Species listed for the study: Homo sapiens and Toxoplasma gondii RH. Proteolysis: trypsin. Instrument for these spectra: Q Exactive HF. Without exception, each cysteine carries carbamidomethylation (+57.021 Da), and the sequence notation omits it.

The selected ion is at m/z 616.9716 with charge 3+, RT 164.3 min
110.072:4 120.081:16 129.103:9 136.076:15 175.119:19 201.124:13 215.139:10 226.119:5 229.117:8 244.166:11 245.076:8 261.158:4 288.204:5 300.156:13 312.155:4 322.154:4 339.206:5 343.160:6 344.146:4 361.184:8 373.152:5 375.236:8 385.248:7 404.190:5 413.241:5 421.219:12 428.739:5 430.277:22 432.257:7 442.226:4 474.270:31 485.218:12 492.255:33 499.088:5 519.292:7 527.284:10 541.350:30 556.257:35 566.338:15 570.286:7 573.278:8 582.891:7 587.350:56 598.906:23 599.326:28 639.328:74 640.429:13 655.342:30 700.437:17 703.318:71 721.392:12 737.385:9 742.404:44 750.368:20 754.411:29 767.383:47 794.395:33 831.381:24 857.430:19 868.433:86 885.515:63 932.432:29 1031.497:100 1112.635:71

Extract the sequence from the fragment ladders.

Charge 3+ and m/z 616.9716 put the neutral mass of the precursor at 1847.893 Da.

y series | from C-terminus | start H2O + H+ (19.018):
y1 175.119: +156.101 = R
y2 322.154: +147.035 = M(+15.99)
y3 485.218: +163.064 = Y
y4 556.257: +71.039 = A
y5 703.318: +147.061 = F
y6 831.381: +128.063 = Q
y7 932.432: +101.051 = T
Interval from the last y ion to the full peptide (MH+): 916.47 = an unresolved gap

The b series goes from the N-terminus, and its starting value is a proton (1.007):
b? 300.156: +299.149 = a gap that fits L/I + W (order open)
b? 413.241: +113.085 = L/I
b? 527.284: +114.043 = N
b? 655.342: +128.058 = Q
b? 754.411: +99.069 = V

b 754.411 plus y 932.432 differs from the neutral mass plus two protons by 163.06 = Y

That gives [299.149 Da]LNQVYTQFAYM[Oxidation]R; these steps do not settle the rest. Any L could be I.

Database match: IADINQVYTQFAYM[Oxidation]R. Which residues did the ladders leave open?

The gap of 299.149 is IAD, calculated 299.148.
Calculated mass 1847.888 Da; observed 1847.893 Da.

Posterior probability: 0.99
Fragment matches: 120.081 (imm F), 136.076 (imm Y), 175.119 (y1), 300.156 (b3), 322.154 (y2), 343.160 (internal-DIN), 385.248 (a4), 413.241 (b4), 421.219 (y3-CH4SO), 485.218 (y3), 492.255 (y4-CH4SO), 527.284 (b5), 556.257 (y4), 639.328 (y5-CH4SO), 655.342 (b6), 703.318 (y5), 737.385 (b7-NH3), 754.411 (b7), 767.383 (y6-CH4SO), 831.381 (y6), 868.433 (y7-CH4SO), 932.432 (y7), 1031.497 (y8-CH4SO)
Likely co-fragmented peptide: IEVEEHNLGQILLADR, 3+, precursor 617.00. Ions: 361.184 (y3), 474.270 (y4), 587.350 (y5), 700.437 (y6), 885.515 (y8)